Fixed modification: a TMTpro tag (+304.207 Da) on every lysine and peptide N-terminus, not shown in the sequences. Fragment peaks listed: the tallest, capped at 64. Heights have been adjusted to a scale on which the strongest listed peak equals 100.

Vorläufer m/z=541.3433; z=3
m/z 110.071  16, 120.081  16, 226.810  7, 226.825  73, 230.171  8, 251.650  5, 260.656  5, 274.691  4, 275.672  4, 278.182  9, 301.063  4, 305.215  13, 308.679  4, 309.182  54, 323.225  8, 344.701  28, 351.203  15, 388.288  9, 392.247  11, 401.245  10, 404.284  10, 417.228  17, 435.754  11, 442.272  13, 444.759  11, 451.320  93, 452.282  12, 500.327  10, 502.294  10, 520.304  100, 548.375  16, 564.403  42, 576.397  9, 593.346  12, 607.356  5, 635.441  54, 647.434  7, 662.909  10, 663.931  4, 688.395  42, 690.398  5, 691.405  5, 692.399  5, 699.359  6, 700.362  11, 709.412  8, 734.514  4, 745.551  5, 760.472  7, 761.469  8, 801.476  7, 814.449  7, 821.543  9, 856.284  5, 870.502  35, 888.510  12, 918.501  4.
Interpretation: SQPALSVAIK, 99%
Mods: only the fixed ones
Calculated mass: 1621.0060 Da
Precursor mass error: +1.3 ppm
Bond coverage: 8 of 9
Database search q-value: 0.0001
Source protein: Transcriptional regulator, LysR family (yfeR, Q6MHM5)
Position in protein: 28-37
Taxon: Bdellovibrio bacteriovorus
Peak identities: 305.215: intact tag, 392.247: b1, 451.320: y1, 502.294: b2-H2O, 520.304: b2, 564.403: y2, 635.441: y3, 688.395: b4, 734.514: y4, 801.476: b5, 821.543: y5, 870.502: b6-H2O, 888.510: b6

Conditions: Species: Bdellovibrio bacteriovorus HD100. Sample conditions: strain: HD100 and K-12 MG1655; material: cell pellet; genotype: wild type; medium: Ca/HEPES buffer. The enzyme used for digestion was trypsin. Analysis was carried out on Orbitrap Fusion Lumos.